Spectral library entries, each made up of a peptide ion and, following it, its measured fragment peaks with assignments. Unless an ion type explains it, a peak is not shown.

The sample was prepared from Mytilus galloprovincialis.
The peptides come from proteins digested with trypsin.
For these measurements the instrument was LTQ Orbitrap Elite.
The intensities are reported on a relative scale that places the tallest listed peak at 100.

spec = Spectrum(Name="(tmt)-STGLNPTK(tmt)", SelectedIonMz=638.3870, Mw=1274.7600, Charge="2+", mass_to_charge=np.array([230.170, 317.203, 376.275, 475.272, 560.360, 574.376, 588.355, 688.419, 702.398]), intensity=np.array([100, 17, 24, 29, 20, 65, 30, 26, 52]), ion=["cleaved tag", "b1", "y1", "b3", "a4", "y3", "b4", "y4", "b5"])
How sure: firm, 99%

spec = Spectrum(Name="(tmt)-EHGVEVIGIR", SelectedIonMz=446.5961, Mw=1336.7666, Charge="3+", mass_to_charge=np.array([102.054, 110.071, 143.118, 158.093, 171.112, 175.119, 201.123, 229.118, 230.170, 328.198, 331.217, 345.224, 359.213, 441.281, 458.308, 468.275, 496.272, 525.296, 553.293, 557.376, 624.365, 652.359, 668.407, 686.420, 781.406, 785.486, 842.504]), intensity=np.array([10, 44, 18, 15, 10, 38, 13, 14, 38, 16, 17, 37, 58, 11, 60, 7, 20, 11, 100, 45, 8, 14, 9, 73, 23, 11, 7]), ion=["imm(E)", "imm(H)", "IG-CO internal", "y1-NH3", "IG internal", "y1", "VE-CO internal", "VE internal", "cleaved tag", "y3-NH3", "a1", "y3", "b1", "y4-NH3", "y4", "a2", "b2", "a3", "b3", "y5", "a4", "b4", "y6-H2O", "y6", "b5", "y7", "y8"])
How sure: firm, 99%

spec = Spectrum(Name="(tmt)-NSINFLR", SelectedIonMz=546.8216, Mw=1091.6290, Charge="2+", mass_to_charge=np.array([120.081, 158.093, 175.119, 230.170, 271.176, 288.204, 315.166, 344.214, 403.251, 431.246, 516.336, 532.289, 544.329, 549.317, 630.377, 658.373, 662.400, 749.432, 777.447, 805.439]), intensity=np.array([40, 11, 63, 74, 8, 6, 6, 14, 6, 41, 9, 10, 31, 6, 9, 100, 7, 16, 19, 35]), ion=["imm(F)", "y1-NH3", "y1", "cleaved tag", "y2-NH3", "y2", "SIN internal", "b1", "a2", "b2", "a3", "y4-NH3", "b3", "y4", "a4", "b4", "y5", "y6", "a5", "b5"])
How sure: firm, 99%

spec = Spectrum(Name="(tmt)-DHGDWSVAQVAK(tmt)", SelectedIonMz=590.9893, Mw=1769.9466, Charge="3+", mass_to_charge=np.array([101.071, 110.071, 230.170, 345.197, 376.276, 447.312, 482.254, 539.274, 546.380, 636.347, 654.304, 657.414, 674.439, 745.478, 909.406, 927.411]), intensity=np.array([10, 14, 58, 17, 64, 97, 10, 9, 60, 10, 100, 19, 32, 42, 66, 36]), ion=["imm(Q)", "imm(H)", "cleaved tag", "b1", "y1", "y2", "b2", "b3", "y3", "y10-H2O 2+", "b4", "y4-NH3", "y4", "y5", "b6-H2O", "b6"])
How sure: firm, 99%